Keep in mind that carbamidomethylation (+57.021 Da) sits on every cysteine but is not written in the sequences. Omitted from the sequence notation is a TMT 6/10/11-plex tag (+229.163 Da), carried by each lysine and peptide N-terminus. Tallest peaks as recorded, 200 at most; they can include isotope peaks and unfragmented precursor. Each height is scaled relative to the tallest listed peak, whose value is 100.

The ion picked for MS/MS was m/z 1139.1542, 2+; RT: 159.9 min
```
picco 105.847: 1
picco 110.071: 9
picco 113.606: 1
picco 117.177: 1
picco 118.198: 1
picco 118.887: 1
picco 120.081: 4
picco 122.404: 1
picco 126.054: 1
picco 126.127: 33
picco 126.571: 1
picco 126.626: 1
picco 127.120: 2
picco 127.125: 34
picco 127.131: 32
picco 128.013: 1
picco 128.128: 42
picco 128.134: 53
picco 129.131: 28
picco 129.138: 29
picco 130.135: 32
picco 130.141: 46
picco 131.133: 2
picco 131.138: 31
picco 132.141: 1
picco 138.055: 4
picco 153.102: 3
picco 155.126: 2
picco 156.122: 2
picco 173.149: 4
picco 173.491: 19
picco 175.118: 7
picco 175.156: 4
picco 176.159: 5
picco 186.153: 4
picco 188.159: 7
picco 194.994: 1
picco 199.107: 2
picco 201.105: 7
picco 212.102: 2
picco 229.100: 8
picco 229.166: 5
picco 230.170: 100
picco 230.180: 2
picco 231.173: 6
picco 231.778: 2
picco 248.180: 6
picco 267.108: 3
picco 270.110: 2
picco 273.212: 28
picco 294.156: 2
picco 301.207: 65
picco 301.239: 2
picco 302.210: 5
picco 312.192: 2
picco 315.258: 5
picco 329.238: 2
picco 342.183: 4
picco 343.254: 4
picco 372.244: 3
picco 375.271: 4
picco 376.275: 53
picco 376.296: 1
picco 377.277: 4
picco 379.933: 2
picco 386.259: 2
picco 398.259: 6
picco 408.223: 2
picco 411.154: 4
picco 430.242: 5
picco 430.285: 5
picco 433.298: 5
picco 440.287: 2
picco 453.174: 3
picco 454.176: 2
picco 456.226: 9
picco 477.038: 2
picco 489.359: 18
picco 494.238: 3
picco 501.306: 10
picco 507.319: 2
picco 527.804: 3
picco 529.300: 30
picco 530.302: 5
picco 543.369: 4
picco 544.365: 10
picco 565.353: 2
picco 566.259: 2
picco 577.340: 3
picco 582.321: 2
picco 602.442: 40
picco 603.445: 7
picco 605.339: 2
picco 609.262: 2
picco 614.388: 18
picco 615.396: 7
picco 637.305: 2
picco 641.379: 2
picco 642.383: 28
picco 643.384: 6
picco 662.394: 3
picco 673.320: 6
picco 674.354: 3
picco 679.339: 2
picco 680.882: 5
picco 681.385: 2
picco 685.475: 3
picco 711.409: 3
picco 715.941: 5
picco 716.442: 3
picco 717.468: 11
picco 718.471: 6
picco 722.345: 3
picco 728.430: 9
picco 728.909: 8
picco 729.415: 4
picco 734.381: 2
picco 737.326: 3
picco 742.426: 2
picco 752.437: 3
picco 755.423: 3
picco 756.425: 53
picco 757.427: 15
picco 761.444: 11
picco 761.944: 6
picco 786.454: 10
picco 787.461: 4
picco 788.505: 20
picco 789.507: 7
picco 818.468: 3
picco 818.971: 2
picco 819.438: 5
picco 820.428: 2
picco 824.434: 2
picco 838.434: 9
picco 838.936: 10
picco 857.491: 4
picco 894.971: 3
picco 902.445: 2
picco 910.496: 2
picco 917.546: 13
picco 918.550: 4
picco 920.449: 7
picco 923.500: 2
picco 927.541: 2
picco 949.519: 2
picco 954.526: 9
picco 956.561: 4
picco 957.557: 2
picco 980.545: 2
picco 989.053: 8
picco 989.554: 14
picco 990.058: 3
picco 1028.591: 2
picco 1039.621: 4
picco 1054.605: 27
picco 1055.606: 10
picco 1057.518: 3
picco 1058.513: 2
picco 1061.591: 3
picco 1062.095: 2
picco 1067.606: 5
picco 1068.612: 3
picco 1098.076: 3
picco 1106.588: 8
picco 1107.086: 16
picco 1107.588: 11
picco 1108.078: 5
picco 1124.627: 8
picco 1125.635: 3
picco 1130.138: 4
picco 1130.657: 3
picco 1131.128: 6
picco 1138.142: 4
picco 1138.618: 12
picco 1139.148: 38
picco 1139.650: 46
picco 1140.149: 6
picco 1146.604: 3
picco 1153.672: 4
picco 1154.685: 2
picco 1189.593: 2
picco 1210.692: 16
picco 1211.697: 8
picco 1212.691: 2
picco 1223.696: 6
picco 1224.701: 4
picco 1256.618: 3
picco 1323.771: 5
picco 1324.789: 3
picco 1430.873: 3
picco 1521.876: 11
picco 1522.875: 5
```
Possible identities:
1. APMLNPTLGVHEADLLK (confidence 0.99)
Chemical formula: C97[13C]8H175N23[15N]2O28S; Mass error: -1.3 ppm; Share of listed intensity explained: 77%; Bonds covered: 15 of 16; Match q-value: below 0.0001; Neutral mass: 2276.294 Da
Ion assignments: 110.071: Imm-H | 126.127: reporter | 127.120: reporter | 127.125: reporter | 127.131: reporter | 128.128: reporter | 128.134: reporter | 129.131: reporter | 129.138: reporter | 130.135: reporter | 130.141: reporter | 131.133: reporter | 131.138: reporter | 132.141: reporter isotope | 199.107: int PT | 201.105: int PM-CO | 212.102: int NP | 229.100: int PM | 230.170: tag ion | 231.173: tag ion isotope | 267.108: int HE | 273.212: a1 | 294.156: int GVH | 301.207: b1 | 302.210: b1 isotope | 312.192: int PTL | 342.183: int PML | 376.275: y1 | 377.277: y1 isotope | 398.259: b2 | 453.174: int HEAD | 456.226: int PMLN | 489.359: y2 | 501.306: a3 | 529.300: b3 | 530.302: b3 isotope | 577.340: y8 2+ | 602.442: y3 | 603.445: y3 isotope | 605.339: int PTLGVH | 614.388: a4 | 615.396: a4 isotope | 642.383: b4 | 643.384: b4 isotope | 662.394: y10 2+ | 680.882: b11 2+ | 681.385: b11 2+ isotope | 717.468: y4 | 718.471: y4 isotope | 728.430: a5 | 752.437: y12-H2O 2+ | 756.425: b5 | 757.427: b5 isotope | 761.444: y12 2+ | 761.944: y12 2+ isotope | 788.505: y5 | 789.507: y5 isotope | 818.468: y13 2+ | 818.971: y13 2+ isotope | 838.434: b14 2+ | 838.936: b14 2+ isotope | 894.971: b15 2+ | 917.546: y6 | 918.550: y6 isotope | 954.526: b7 | 980.545: y16-NH3 2+ | 989.053: y16 2+ | 989.554: y16 2+ isotope | 990.058: y16 2+ 2nd isotope | 1054.605: y7 | 1055.606: y7 isotope | 1067.606: b8 | 1068.612: b8 isotope | 1124.627: b9 | 1125.635: b9 isotope | 1130.138: prec-H2O 2+ | 1139.148: prec 2+ | 1139.650: prec 2+ isotope | 1140.149: prec 2+ 2nd isotope | 1153.672: y8 | 1154.685: y8 isotope | 1210.692: y9 | 1211.697: y9 isotope | 1212.691: y9 2nd isotope | 1223.696: b10 | 1224.701: b10 isotope | 1323.771: y10 | 1521.876: y12 | 1522.875: y12 isotope

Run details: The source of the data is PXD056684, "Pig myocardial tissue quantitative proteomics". Sample source (organism): Sus scrofa domesticus. Conditions of this sample: strain: Large White; material: myocardial tissue. The protease here was trypsin. Fragmentation by HCD; spectra measured on Orbitrap Fusion.